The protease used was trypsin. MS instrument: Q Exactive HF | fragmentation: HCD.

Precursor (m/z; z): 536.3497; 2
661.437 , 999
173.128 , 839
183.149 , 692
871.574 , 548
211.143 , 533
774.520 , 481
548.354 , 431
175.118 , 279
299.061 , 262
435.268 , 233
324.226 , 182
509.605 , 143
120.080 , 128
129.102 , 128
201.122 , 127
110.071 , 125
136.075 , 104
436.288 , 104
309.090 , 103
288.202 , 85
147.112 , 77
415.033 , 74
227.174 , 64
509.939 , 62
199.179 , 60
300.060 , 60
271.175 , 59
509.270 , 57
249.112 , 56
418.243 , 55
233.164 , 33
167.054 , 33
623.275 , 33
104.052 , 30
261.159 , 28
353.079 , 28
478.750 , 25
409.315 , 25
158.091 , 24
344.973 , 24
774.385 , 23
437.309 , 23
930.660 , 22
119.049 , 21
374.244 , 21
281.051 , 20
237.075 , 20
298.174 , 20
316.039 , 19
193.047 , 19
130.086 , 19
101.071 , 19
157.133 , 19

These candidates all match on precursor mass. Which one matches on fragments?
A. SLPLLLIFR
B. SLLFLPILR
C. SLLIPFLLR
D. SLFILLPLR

A, SLPLLLIFR. Matched b and y ions per candidate: 9 for A, 5 for B, 6 for C and 5 for D.

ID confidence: 0.90
Other possibilities: SLPLLLFIR (prob. 0.10)
Annotation for the leading candidate: 175.12 y1, 435.27 y3, 548.35 y4, 661.44 y5, 774.52 y6, 871.57 y7, 436.29 y7²⁺, 201.12 b2, 298.17 b3, 158.09 y1-NH3, 418.24 y3-NH3, 173.13 a2, 183.15 int. LP-CO, 199.18 int. LL-CO, 211.14 int. LP, 227.17 int. LL, 233.16 int. IF-CO, 261.16 int. IF, 324.23 int. LPL, 374.24 int. LIF, 437.31 int. LPLL, 120.08 immonium F